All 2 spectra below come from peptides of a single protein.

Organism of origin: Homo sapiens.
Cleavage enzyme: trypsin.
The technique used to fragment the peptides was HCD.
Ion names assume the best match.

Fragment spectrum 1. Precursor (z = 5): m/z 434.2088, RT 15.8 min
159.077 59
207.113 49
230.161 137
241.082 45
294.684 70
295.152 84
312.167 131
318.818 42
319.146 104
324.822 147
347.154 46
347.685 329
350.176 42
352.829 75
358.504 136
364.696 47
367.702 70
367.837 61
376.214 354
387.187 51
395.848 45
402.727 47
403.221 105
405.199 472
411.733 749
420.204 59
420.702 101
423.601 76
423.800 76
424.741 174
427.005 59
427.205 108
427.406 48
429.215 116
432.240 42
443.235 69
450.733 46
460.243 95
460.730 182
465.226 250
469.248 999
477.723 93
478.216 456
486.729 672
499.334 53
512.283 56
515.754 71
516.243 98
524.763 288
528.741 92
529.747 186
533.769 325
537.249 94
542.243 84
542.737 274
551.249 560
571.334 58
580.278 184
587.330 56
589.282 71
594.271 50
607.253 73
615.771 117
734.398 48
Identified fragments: y7++ 469.248 | y6++ 411.733 | b7++ 486.729 | b8++ 551.249 | b7-NH3++ 478.216 | y5++ 376.214 | y8++ 533.769 | y8-H2O++ 524.763 | b8-NH3++ 542.737 | y7-NH3++ 460.730 | b7+++ 324.822 | y3++ 230.161 | b9++ 615.771 | b6++ 429.215 | y6-NH3++ 403.221 | b6-NH3++ 420.702 | y7-H2O++ 460.243 | b7-H2O++ 477.723 | b8-H2O++ 542.243 | b9-NH3++ 607.253 | y9-H2O++ 589.282 | y4++ 294.684 | y5-NH3++ 367.702 | b3+ 443.235 | b8+++ 367.837 | y4-NH3+ 571.334 | y5-NH3+ 734.398 | y6-H2O++ 402.727 | b5++ 364.696
Best hit: (+43.01)-KRDREEDEEDAYERRK
Posterior probability: 99%

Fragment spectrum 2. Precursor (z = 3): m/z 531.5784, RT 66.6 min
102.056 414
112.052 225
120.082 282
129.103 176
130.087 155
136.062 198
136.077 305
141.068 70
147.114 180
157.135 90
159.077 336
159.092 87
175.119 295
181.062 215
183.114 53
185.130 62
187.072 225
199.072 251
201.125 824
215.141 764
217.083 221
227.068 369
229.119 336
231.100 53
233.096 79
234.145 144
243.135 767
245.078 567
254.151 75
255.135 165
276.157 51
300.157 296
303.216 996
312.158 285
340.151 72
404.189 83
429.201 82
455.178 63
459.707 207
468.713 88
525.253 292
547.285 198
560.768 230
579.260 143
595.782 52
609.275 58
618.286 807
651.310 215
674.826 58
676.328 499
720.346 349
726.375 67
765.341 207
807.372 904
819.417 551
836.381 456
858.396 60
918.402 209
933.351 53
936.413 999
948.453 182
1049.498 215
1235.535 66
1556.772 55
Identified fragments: y7+ 936.413 | y2+ 303.216 | y6+ 807.372 | internal-DI-CO 201.125 | y10++ 618.286 | internal-IE 243.135 | internal-IE-CO 215.141 | b2+ 245.078 | y5+ 676.328 | a1+ 102.056 | b2-H2O+ 227.068 | internal-N(+0.98)A-CO 159.077 | internal-DI 229.119 | internal-IN(+0.98)A 300.157 | y1+ 175.119 | y8++ 525.253 | y9++ 560.768 | internal-N(+0.98)A 187.072 | a2+ 217.083 | y8+ 1049.498 | y7-H2O+ 918.402 | y7-H2O++ 459.707 | y4+ 547.285 | internal-AI-CO 157.135 | y7++ 468.713 | y6++ 404.189 | internal-N(+0.98)AIE 429.201 | b3-H2O+ 340.151 | b4-H2O+ 455.178 | internal-AI 185.130 | y10-H2O++ 609.275 | y11++ 674.826
Best hit: EDIN(+0.98)AIEMEEDKR
Posterior probability: 99%

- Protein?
  RNA-binding protein 25 (RBM25, P49756).

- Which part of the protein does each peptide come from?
  EDINAIEMEEDKR (262-274), KRDREEDEEDAYERRK (430-445).

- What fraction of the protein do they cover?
  29 of 843 amino acid residues (3%).